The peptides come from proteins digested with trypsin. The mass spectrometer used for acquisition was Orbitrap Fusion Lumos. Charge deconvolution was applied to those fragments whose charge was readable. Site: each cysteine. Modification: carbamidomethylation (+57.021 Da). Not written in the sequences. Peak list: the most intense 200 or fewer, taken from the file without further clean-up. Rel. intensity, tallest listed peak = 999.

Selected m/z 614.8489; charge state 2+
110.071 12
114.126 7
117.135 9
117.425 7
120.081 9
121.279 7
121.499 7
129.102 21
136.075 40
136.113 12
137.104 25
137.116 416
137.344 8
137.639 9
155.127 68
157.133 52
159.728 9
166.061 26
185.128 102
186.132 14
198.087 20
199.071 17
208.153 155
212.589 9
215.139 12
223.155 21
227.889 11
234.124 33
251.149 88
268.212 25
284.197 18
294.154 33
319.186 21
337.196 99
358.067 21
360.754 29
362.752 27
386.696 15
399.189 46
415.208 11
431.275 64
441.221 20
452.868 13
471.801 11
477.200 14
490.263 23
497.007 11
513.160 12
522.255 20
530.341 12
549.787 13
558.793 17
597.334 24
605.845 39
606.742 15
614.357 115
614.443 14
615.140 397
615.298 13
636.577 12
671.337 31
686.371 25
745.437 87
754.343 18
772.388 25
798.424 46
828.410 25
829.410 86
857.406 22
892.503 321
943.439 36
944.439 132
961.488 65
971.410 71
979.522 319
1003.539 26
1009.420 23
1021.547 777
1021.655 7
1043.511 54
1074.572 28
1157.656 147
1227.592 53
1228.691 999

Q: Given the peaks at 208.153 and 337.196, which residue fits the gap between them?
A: The difference is 129.043, which corresponds to glutamate (E), residue mass 129.043.

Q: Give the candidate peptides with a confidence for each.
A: {"AK[+8.0142]EFTNVYIK[+8.0142]": 0.99}

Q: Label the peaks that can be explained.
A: 120.08 [imm(F)] | 136.08 [imm(Y)] | 137.12 [y1-H2O] | 155.13 [y1] | 208.15 [b2] | 268.21 [y2] | 319.19 [b3-H2O] | 337.20 [b3] | 431.28 [y3] | 490.26 [internal NVYI] | 530.34 [y4] | 605.85 [precursor-H2O++] | 745.44 [y6] | 798.42 [b7] | 892.50 [y7] | 961.49 [b8] | 1003.54 [y8-H2O] | 1021.55 [y8] | 1074.57 [b9] | 1157.66 [y9] | 1228.69 [precursor]

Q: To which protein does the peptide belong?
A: Polyadenylate-binding protein 1 (PABPC1, P11940), residues 187 to 196; it is shared, with other genes numbering 1.

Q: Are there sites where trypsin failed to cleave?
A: Zero.

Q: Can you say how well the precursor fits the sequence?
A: By calculation the m/z is 614.8490, which means an error of -0.1 ppm.